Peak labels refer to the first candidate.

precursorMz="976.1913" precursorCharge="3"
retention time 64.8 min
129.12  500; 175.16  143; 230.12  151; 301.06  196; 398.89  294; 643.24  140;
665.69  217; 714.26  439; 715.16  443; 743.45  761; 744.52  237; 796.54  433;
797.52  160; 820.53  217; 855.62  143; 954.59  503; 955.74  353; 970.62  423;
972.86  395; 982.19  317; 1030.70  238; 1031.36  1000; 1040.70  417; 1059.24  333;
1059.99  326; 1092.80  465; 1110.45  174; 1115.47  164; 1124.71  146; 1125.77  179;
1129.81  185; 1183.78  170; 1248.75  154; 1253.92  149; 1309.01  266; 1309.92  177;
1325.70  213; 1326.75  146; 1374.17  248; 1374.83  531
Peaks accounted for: 175.16 [y1] | 796.54 [y7] | 398.89 [y7²⁺] | 954.59 [y9] | 1124.71 [y11] | 1092.80 [y22²⁺] | 743.45 [b7] | 1040.70 [b10] | 1325.70 [b13 or y14] | 744.52 [b7 isotope] | 797.52 [y7 isotope] | 955.74 [y9 isotope]
Likeliest peptide: SSRGELIPISPSTEFGGSGIGTPPSVLKR
Confidence in the match: 0.90
PTMs: none; Elemental formula: C128H212N36O42; Mass error: -1.3 ppm; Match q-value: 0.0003; Protein match: Myb-related protein B (Mybl2, P48972); Species: Mus musculus; Neutral mass: 2925.552 Da; Order taken from the database: S1-I7, P8-S10, P11-S18, G19-I20, G21-T22, P23-K28

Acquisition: Sample: Mus musculus. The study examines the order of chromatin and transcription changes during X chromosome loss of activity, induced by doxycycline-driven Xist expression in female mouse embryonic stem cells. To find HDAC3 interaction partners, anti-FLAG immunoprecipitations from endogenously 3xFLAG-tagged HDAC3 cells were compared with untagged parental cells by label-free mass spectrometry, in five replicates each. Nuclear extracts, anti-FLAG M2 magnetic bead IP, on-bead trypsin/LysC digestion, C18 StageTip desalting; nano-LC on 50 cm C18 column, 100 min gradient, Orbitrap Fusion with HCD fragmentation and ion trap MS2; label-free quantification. Recorded for this sample: strain: TX1072 female embryonic stem cell line or derived clone; material: embryonic stem cell nuclear extract; extract: anti-FLAG immunoprecipitation, on-bead digest. Enzyme used for proteolysis: trypsin. Spectra from Orbitrap Fusion, fragmentation method HCD. Expect fragment mass errors of up to 0.5 m/z.